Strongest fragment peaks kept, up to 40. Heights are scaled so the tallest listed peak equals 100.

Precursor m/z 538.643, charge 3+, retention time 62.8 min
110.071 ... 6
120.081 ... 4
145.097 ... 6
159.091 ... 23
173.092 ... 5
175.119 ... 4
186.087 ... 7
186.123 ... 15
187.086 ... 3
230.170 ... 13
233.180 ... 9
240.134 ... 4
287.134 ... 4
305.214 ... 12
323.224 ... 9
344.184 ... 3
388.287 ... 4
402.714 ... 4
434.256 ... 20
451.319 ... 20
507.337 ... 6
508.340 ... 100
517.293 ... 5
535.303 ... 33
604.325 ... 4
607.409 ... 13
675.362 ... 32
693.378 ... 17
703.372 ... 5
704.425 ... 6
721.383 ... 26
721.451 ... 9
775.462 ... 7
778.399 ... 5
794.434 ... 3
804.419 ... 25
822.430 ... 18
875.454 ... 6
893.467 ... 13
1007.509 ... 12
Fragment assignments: 451.319 -> y1 | 508.340 -> y2 | 607.409 -> y3 | 721.451 -> y4 | 434.256 -> b1 | 535.303 -> b2 | 721.383 -> b3 | 822.430 -> b4 | 893.467 -> b5 | 1007.509 -> b6 | 704.425 -> y4-NH3 | 775.462 -> y5-NH3 | 517.293 -> b2-H2O | 703.372 -> b3-H2O | 804.419 -> b4-H2O | 875.454 -> b5-H2O | 794.434 -> a4 | 145.097 -> internal TA-CO | 173.092 -> internal TA | 186.087 -> internal AN | 287.134 -> internal TAN | 159.091 -> immonium W | 305.214 -> cleaved tag
Peptide: [TMTpro]-ETWTANVGK[TMTpro]
Reliability: confident
Runners-up: none in contention
Mods: a TMTpro tag on the N-terminus and a TMTpro tag on K9 | Matched intensity: 73% | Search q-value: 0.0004 | Protein: Prothrombin (F2, P00734) | Location: 509-517 | Observed mass: 1612.907 Da | Stretches of unproven order: none

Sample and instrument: Taxonomy: Homo sapiens. Protease for the digest: trypsin. Instrument used: Orbitrap Exploris 480. Fragmentation used: HCD.